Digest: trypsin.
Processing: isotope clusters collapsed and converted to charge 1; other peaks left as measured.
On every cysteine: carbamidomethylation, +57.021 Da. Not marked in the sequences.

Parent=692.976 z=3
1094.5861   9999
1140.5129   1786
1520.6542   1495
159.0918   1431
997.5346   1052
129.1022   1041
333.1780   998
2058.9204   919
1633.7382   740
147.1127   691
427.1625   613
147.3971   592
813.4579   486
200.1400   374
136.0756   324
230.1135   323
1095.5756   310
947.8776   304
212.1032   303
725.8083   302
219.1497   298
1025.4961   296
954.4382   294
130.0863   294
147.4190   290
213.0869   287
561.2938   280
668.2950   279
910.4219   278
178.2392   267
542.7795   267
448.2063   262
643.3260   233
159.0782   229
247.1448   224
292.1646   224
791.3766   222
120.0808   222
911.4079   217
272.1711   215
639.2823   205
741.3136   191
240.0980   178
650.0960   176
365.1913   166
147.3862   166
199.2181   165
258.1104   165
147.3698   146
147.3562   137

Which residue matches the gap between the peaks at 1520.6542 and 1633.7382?
Gap 113.0840: leucine or isoleucine (L/I), residue mass 113.0841.

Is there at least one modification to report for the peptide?
Yes. To report: deamidation on N6.

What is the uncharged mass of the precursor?
Neutral mass = 3 × (m/z − 1.00728) = 2075.906 Da.

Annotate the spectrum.
147.11 [y1 +K], 333.18 [y3 +GE], 448.21 [y4 +D], 561.29 [y5 +I], 791.38 [y7 +TE], 954.44 [y8 +Y], 1140.51 [y10 +GE], 639.28 [y11 2+ +H], 1520.65 [y14 +AN[Deamidated]G], 1633.74 [y15 +L], 910.42 [y16 2+ +W], 258.11 [b2 +QE], 129.10 [y1-H2O], 130.09 [y1-NH3], 240.10 [b2-H2O], 427.16 [b3-NH3], 230.11 [a2], 136.08 [imm. Y], 159.09 [imm. W]

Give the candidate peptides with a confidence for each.
QEWLAN[Deamidated]GHGEYTEIDGEK (90%)